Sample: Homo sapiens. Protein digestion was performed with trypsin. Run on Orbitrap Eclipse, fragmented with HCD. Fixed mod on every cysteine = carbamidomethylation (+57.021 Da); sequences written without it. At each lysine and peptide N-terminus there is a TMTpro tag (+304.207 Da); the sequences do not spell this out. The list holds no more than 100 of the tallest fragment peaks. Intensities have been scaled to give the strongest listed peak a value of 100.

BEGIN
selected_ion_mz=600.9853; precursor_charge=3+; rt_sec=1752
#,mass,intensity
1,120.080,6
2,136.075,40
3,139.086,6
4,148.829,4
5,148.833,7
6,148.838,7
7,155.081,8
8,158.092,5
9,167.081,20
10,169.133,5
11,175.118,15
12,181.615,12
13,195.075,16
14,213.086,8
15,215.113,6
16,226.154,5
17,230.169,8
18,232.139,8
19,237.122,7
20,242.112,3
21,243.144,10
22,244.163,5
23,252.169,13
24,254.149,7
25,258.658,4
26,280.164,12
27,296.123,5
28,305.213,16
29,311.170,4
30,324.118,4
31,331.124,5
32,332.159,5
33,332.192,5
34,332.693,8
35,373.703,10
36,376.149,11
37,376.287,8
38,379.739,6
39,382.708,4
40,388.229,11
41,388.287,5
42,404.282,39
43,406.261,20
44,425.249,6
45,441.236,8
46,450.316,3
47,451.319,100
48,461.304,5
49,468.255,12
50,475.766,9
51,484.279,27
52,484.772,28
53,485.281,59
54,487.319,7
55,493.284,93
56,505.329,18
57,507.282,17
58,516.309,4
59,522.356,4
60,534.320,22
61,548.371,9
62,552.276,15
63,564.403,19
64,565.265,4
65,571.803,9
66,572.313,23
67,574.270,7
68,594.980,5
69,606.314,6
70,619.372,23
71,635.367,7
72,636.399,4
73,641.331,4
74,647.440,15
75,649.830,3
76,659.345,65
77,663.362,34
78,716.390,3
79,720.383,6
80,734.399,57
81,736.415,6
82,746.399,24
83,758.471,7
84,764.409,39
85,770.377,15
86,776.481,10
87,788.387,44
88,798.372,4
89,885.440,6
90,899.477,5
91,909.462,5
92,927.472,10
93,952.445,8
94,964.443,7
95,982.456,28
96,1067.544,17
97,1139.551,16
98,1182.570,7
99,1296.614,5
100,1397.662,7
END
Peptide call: VTNDIS[Dehydrated]PESSPGVGR [90%]
Theoretical neutral mass: 1799.9338 Da
Mass error: +0.1 ppm
Bond coverage: 12 of 14
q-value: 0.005
From protein: Pericentriolar material 1 protein (PCM1, Q15154)
Taxon: Homo sapiens
Precursor neutral mass: 1799.934 Da
Order not shown by the fragments: I5-S6, G12-V13
Interpreted peaks: [(158.09, "y1-NH3"), (175.12, "y1"), (215.11, "y2-NH3"), (232.14, "y2"), (242.11, "int(SPG)"), (243.14, "y5++"), (254.15, "int(PGV)"), (280.16, "int(IS[Dehydrated]P)"), (296.12, "int(S[Dehydrated]PE)"), (305.21, "whole tag"), (311.17, "int(PGVG)"), (331.12, "int(TND)"), (376.29, "a1"), (388.23, "y4"), (404.28, "b1"), (468.26, "y5-NH3"), (485.28, "y5"), (487.32, "b2-H2O"), (505.33, "b2"), (572.31, "y6"), (594.98, "p-H2O+++"), (619.37, "b3"), (641.33, "y7-H2O"), (659.35, "y7"), (716.39, "b4-H2O"), (734.40, "b4"), (770.38, "y8-H2O"), (788.39, "y8"), (885.44, "y9"), (899.48, "b6-NH3"), (1067.54, "y11"), (1182.57, "y12"), (1296.61, "y13"), (1397.66, "y14")]